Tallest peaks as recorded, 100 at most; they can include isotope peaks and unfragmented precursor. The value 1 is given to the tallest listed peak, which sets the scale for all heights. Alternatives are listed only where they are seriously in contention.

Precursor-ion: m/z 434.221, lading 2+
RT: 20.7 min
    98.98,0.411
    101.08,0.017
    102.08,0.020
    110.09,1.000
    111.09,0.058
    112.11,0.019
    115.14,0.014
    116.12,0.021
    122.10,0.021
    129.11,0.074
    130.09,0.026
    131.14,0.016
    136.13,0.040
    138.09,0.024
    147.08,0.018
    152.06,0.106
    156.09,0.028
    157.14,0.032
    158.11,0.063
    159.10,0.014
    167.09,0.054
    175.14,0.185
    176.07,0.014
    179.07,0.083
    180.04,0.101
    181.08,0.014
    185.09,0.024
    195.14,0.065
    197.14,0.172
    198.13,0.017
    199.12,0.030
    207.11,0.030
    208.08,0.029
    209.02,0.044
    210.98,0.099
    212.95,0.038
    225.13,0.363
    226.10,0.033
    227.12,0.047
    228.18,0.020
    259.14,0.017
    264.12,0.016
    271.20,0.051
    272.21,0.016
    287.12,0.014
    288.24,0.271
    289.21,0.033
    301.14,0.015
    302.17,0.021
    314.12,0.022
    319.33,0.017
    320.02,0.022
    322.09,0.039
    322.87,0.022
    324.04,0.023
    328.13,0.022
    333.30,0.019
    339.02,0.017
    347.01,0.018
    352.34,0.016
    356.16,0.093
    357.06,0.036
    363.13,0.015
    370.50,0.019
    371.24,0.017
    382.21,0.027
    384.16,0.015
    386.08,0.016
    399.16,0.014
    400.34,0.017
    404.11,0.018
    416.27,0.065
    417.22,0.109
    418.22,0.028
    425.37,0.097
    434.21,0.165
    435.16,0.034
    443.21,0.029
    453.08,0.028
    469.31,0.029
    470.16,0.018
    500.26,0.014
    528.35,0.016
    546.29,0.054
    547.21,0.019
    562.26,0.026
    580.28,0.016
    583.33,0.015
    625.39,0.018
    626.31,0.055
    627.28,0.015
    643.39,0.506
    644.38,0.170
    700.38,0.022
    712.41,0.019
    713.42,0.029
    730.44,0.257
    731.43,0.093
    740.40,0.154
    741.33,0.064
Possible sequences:
  HSPEELR (confident, 99%)
Calculated monoisotopic mass: 866.4246 Da
Explained intensity: 40%
Bond coverage: 6 of 6
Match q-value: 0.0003
Organism: Trypanosoma brucei
Precursor neutral mass: 866.427 Da
Stretches of unproven order: none
Ions assigned: y1 = 175.14; y2 = 288.24; y3 = 417.22; y4 = 546.29; y5 = 643.39; y6 = 730.44; b2 = 225.13; b3 = 322.09; y1-H2O = 157.14; y1-NH3 = 158.11; y2-NH3 = 271.20; y5-NH3 = 626.31; y6-NH3 = 713.42; b2-H2O = 207.11; b5-H2O = 562.26; a2 = 197.14; parent-H2O²⁺ = 425.37; y3 iso1 = 418.22; y4 iso1 = 547.21; y5-NH3 iso1 = 627.28; y5 iso1 = 644.38; y6 iso1 = 731.43

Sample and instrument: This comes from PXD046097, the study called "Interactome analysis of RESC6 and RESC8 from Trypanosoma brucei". The sample comes from Trypanosoma brucei. Conditions of this sample: strain: procyclic form 29-13; material: mitochondrial extract; extract: streptavidin pulldown of biotinylated proteins; genotype: RESC8-TurboID, RESC14 RNAi. Digestion protease: trypsin. The fragmentation method was HCD, and the measurements were made on Orbitrap Fusion Lumos. Fragments were measured at unit resolution, so match them within 0.5 m/z.